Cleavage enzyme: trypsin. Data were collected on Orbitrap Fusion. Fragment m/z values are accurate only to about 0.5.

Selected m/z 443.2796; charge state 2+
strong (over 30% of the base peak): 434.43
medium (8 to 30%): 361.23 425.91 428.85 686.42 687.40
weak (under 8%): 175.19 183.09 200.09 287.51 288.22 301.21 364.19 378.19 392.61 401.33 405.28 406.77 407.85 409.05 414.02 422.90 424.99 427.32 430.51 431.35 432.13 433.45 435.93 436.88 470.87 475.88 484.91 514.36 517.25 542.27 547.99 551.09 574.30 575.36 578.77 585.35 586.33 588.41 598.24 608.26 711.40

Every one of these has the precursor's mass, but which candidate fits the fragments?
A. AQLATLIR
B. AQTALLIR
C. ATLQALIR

B, peptide AQTALLIR.

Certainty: secure, 99%
Fragment annotation:
- b2, 200.09
- y2, 288.22
- y3, 401.33
- p-H2O(2+), 434.43
- y4, 514.36
- y5, 585.35
- y5 13C, 586.33
- b6, 598.24
- y6, 686.42
- y6 13C, 687.40